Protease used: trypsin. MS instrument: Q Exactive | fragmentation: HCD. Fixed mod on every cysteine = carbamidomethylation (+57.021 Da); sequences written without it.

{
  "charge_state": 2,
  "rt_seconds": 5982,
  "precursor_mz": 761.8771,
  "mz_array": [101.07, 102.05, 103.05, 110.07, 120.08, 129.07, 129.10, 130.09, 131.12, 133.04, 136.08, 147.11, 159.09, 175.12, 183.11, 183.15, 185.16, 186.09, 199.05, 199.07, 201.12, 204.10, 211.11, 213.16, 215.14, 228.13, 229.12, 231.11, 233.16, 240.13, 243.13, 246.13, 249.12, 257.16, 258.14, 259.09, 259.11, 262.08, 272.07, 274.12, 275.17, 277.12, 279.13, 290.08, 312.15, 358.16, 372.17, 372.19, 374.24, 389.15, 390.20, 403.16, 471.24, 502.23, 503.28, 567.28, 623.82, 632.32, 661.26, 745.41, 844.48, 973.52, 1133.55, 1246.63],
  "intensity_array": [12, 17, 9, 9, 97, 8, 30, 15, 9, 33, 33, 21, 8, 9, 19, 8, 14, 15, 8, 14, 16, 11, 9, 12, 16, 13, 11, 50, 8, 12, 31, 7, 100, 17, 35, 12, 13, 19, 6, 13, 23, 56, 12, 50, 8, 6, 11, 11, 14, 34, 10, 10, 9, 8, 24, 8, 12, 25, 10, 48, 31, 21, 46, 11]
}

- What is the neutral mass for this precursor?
  A neutral mass of 1521.740 Da follows from (m/z − 1.00728) × 2.

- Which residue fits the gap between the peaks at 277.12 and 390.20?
  Subtraction gives 113.08, which matches the residue mass of leucine or isoleucine (L/I) (113.08).

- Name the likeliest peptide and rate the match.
  EFICEVLEEVQK
Estimated confidence: 99%

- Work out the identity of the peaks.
  147.11: y1 +K, 275.17: y2 +Q, 374.24: y3 +V, 503.28: y4 +E, 632.32: y5 +E, 745.41: y6 +L, 844.48: y7 +V, 973.52: y8 +E, 1133.55: y9 +C, 567.28: y9++, 1246.63: y10 +I, 623.82: y10++, 277.12: b2 +EF, 390.20: b3 +I, 129.10: y1-H2O, 130.09: y1-NH3, 257.16: y2-H2O, 258.14: y2-NH3, 259.11: b2-H2O, 372.19: b3-H2O, 661.26: b5-H2O, 102.05: a1, 249.12: a2, 185.16: internal-VL-CO, 201.12: internal-EV-CO, 211.11: internal-EV-H2O, 213.16: internal-VL, 215.14: internal-LE-CO, 228.13: internal-VQ, 229.12: internal-EV, 243.13: internal-LE, 246.13: internal-IC-CO, 259.09: internal-EE, 262.08: internal-CE-CO, 272.07: internal-CE-H2O, 274.12: internal-IC, 290.08: internal-CE, 358.16: internal-EEV, 372.17: internal-LEE, 389.15: internal-CEV, 403.16: internal-ICE, 471.24: internal-EVLE, 502.23: internal-ICEV, 101.07: imm(Q), 120.08: imm(F), 133.04: imm(C(cam))